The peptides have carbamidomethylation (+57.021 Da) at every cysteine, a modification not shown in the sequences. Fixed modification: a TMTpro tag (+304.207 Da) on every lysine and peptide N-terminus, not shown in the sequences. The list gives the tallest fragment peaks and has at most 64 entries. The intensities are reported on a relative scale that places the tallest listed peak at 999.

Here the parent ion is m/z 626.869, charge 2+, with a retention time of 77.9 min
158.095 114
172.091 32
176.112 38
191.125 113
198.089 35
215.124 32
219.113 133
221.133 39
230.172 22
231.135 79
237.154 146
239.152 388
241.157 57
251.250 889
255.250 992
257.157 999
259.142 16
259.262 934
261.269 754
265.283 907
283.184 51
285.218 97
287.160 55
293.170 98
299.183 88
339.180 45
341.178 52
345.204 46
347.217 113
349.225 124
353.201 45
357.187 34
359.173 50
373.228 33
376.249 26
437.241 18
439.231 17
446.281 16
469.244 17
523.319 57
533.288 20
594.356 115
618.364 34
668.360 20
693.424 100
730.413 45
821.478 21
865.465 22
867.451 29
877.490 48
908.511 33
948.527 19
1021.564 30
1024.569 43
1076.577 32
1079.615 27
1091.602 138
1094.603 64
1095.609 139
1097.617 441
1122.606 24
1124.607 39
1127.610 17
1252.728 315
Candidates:
* AFAVQSAVR (secure, 99%)
Modifications: only the fixed ones
Explained intensity: 20%
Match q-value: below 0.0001
Species: Cricetulus griseus
Annotated peaks:
  158.095 y1-NH3
  257.157 y2-NH3
  376.249 b1
  523.319 b2
  594.356 b3
  618.364 prec-NH3 2+
  693.424 b4
  730.413 y7
  821.478 b5
  877.490 y8
  908.511 b6
  1252.728 prec

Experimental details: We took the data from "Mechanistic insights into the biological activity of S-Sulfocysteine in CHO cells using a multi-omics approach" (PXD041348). Organism(s): Cricetulus griseus. Sample conditions: run type: fraction series; strain: CHO-K1 GS; material: cells; extract: tryptic peptides, high pH reversed-phase fraction; fraction: fraction 4. Protein cleavage by trypsin. The measurements were made on timsTOF Pro.